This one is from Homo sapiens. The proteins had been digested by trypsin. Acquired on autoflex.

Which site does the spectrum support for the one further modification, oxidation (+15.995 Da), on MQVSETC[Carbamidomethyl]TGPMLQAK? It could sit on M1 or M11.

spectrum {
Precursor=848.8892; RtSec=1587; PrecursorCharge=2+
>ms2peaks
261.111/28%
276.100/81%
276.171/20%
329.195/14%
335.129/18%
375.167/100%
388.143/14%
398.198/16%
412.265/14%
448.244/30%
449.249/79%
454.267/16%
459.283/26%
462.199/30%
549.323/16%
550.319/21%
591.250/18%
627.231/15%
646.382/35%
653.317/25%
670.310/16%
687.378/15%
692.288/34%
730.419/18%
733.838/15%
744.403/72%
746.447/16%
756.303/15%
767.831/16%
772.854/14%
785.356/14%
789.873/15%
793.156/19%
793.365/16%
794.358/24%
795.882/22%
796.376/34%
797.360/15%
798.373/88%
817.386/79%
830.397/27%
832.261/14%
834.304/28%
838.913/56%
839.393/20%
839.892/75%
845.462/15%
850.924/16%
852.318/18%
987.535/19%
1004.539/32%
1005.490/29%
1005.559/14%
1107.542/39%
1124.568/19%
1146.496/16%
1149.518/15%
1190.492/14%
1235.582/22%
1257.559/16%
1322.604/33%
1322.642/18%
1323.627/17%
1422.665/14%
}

The modification is placed on M1, which gives M[Oxidation]QVSETC[Carbamidomethyl]TGPMLQAK. b(2) at 276.100, b(3) at 375.167 and y(7) at 744.403 will fit M1 but will not fit M11.

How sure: secure, 99%
Ions assigned: [(375.167, "b(3)"), (276.100, "b(2)"), (839.892, "precursor-H2O^2"), (744.403, "y(7)"), (692.288, "b(6)"), (1322.604, "y(12)"), (462.199, "b(4)"), (1005.490, "y(9)"), (834.304, "b(7)-H2O"), (1235.582, "y(11)"), (852.318, "b(7)"), (591.250, "b(5)"), (845.462, "y(8)"), (687.378, "y(6)")]